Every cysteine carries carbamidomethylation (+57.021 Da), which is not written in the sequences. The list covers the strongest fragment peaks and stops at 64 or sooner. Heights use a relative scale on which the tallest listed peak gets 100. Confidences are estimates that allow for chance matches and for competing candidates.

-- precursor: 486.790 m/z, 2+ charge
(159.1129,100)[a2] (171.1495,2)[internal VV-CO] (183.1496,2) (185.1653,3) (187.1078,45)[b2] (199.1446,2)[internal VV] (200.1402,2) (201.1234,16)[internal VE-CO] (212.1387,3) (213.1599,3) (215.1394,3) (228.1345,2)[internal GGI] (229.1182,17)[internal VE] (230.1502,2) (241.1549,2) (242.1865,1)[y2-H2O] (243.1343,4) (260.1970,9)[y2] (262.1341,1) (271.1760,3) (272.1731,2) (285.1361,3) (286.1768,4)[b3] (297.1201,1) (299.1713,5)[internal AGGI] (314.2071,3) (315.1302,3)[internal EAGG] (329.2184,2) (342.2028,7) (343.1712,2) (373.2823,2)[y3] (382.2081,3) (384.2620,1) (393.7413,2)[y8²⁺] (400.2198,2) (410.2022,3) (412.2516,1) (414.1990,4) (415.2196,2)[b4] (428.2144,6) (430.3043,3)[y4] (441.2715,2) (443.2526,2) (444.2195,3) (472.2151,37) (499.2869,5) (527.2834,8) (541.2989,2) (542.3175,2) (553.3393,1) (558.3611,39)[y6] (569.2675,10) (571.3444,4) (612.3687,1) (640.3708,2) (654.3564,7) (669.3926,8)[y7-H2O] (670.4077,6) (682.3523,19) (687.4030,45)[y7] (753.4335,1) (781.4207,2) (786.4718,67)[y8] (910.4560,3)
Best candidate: SVVEAGGIIK
Posterior probability: 0.99
Runners-up: nothing close
Calculated mass: 971.5651 Da
Explained intensity: 67%
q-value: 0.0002
Organism: Aquifex aeolicus
Measured neutral mass: 971.565 Da
Residues whose order the peaks leave open: S1-V2, A5-G6, I9-K10

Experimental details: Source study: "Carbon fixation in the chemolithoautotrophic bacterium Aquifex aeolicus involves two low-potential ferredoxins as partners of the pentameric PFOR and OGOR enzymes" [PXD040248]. Source species: Aquifex aeolicus. Sample details: strain: VF5; material: cells; medium: SME mineral medium with H2/CO2 and thiosulfate; time: late exponential phase; extract: soluble fraction. Digestion of the proteins employed trypsin. Note that the data were acquired on Q Exactive with HCD fragmentation.